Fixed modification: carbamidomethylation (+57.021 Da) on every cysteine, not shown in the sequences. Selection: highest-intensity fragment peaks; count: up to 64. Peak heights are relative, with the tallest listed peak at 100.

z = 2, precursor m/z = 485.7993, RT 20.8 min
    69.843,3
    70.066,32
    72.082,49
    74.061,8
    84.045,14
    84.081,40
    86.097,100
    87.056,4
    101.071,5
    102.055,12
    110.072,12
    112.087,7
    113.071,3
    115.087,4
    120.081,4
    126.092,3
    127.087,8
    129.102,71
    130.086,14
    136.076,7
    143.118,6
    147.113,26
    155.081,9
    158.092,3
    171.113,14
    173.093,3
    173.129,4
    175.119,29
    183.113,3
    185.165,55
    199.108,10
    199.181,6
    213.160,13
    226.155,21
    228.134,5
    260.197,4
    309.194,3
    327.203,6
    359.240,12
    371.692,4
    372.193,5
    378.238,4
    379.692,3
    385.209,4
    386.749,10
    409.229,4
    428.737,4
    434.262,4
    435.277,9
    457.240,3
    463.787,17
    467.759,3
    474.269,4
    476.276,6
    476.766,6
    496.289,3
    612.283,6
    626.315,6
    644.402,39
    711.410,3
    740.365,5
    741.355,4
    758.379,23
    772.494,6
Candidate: TPKPISSLK (secure, 99%)
Chemical formula: C44H79N11O13
Calculated mass: 969.5859 Da
Error: -1.9 ppm
Matched intensity: 50%
Neutral mass: 969.584 Da
Ion assignments:
- 70.066: immonium P
- 74.061: a1
- 84.081: immonium K-NH3
- 86.097: immonium L/I
- 129.102: y1-H2O
- 130.086: y1-NH3
- 147.113: y1
- 171.113: a2
- 199.108: b2
- 260.197: y2
- 309.194: b3-H2O
- 327.203: b3
- 378.238: y7-NH3++
- 385.209: int(PISS)
- 386.749: y7++
- 434.262: y4
- 435.277: y8++
- 644.402: y6
- 711.410: b7
- 772.494: y7

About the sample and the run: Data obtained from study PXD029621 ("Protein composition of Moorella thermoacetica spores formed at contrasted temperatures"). This one is from Moorella thermoacetica ATCC 39073. Experimental condition: strain: ATCC 39073; material: spores; treatment: sporulation at 55 °C; medium: meat liver agar; extract: total spore protein extract. The peptides come from proteins digested with trypsin. The mass spectrometer used was Exactive Plus, with HCD as the fragmentation method.